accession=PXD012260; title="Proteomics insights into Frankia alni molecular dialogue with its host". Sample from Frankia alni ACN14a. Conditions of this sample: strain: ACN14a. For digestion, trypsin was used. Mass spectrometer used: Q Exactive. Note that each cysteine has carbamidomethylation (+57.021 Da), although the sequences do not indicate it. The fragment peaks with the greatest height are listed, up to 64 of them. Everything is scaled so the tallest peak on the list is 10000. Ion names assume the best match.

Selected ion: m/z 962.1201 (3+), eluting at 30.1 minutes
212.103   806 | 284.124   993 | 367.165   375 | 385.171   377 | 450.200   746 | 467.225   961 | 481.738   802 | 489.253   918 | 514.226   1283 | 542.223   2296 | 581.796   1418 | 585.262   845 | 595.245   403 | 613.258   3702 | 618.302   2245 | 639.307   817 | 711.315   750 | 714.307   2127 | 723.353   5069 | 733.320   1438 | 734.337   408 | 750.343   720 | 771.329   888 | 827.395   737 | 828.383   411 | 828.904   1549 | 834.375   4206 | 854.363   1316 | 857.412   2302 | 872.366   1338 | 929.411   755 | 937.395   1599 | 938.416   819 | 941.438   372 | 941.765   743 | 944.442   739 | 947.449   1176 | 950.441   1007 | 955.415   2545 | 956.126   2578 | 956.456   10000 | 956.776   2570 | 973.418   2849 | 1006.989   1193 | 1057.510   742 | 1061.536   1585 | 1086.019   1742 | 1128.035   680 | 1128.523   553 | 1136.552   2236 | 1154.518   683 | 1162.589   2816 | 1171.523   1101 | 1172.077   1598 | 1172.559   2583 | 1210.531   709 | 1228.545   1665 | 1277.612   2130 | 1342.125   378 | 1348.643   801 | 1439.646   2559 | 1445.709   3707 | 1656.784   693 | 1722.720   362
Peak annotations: 489.253 is y3 +QWR, 618.302 is y4 +E, 733.320 is y5 +D, 367.165 is y5^2+, 834.375 is y6 +T, 481.738 is y7^2+ +K, 1061.536 is y8 +V, 1162.589 is y9 +T, 581.796 is y9^2+, 1277.612 is y10 +D, 639.307 is y10^2+, 1348.643 is y11 +A, 1445.709 is y12 +P, 723.353 is y12^2+, 1656.784 is y14 +PN, 828.904 is y14^2+, 857.412 is y15^2+ +G, 956.456 is y17^2+ +PT, 1006.989 is y18^2+ +T, 1057.510 is y19^2+ +T, 1086.019 is y20^2+ +G, 1136.552 is y21^2+ +T, 1172.077 is y22^2+ +A, 542.223 is b5, 613.258 is b6 +A, 714.307 is b7 +T, 771.329 is b8 +G, 872.366 is b9 +T, 973.418 is b10 +T, 1171.523 is b12 +PT, 1228.545 is b13 +G, 1439.646 is b15 +PN, 944.442 is y7-H2O, 947.449 is y17-H2O^2+, 1128.035 is y21-NH3^2+, 595.245 is b6-H2O, 854.363 is b9-H2O, 955.415 is b10-H2O, 1210.531 is b13-H2O, 711.315 is b15-H2O^2+, 514.226 is a5, 585.262 is a6, 956.126 is precursor-H2O^3+, 212.103 is int(PN), 284.124 is int(PAD), 385.171 is int(PADT), 467.225 is int(PTGPN)
Top candidate: TTSDHATGTTPTGPNPADTVKTDEQWR (0.99)
Chemical formula: C120H186N36O47 | Error: +3.9 ppm | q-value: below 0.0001 | Protein match: Peptide methionine sulfoxide reductase MsrB (msrB, Q0RJ96) | Order not fixed by the main ion series: T1-H5, P11-T12, P14-N15, Q25-R27